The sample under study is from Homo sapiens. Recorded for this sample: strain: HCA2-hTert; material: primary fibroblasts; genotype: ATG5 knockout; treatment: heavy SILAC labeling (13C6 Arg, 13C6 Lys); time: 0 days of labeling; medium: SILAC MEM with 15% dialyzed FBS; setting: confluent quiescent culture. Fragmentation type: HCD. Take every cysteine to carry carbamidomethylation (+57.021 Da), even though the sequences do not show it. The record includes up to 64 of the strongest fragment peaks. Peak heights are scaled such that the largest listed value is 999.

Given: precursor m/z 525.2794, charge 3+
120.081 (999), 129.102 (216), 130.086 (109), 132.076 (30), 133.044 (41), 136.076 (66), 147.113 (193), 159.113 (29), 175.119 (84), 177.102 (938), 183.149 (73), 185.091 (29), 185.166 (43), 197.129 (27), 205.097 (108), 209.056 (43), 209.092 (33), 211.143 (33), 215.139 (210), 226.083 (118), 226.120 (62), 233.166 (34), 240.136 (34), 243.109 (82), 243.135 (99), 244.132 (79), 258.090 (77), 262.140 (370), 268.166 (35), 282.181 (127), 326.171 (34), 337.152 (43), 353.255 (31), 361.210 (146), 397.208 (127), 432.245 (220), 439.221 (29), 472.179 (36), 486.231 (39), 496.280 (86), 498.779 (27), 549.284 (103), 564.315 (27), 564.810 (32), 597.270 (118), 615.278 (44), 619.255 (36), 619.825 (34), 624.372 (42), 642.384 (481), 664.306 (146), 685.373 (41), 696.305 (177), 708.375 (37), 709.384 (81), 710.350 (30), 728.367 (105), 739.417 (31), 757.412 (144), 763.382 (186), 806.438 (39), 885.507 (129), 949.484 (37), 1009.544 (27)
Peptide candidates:
1. GFLENQKDPLAVDK: confident, 99%
Chemical formula: C70H112N18O23
Calculated monoisotopic mass: 1572.8148 Da
Mass error: +1.0 ppm
Explained intensity: 70%
Order taken from the database: G1-F2, L3-Q6, P9-L10
Ions assigned: 120.081 (imm F) | 129.102 (y1-H2O) | 130.086 (y1-NH3) | 147.113 (y1) | 177.102 (a2) | 183.149 (int(PL-CO)) | 205.097 (b2) | 211.143 (int(PL)) | 215.139 (int(LE-CO)) | 243.109 (int(NQ)) | 243.135 (int(LE)) | 244.132 (y2-H2O) | 262.140 (y2) | 282.181 (int(PLA)) | 326.171 (int(DPL)) | 361.210 (y3) | 397.208 (int(DPLA)) | 432.245 (y4) | 486.231 (int(NQKD)) | 496.280 (int(PLAVD)) | 619.825 (y11-H2O(2+)) | 624.372 (y6-H2O) | 642.384 (y6) | 685.373 (y12(2+)) | 757.412 (y7) | 885.507 (y8)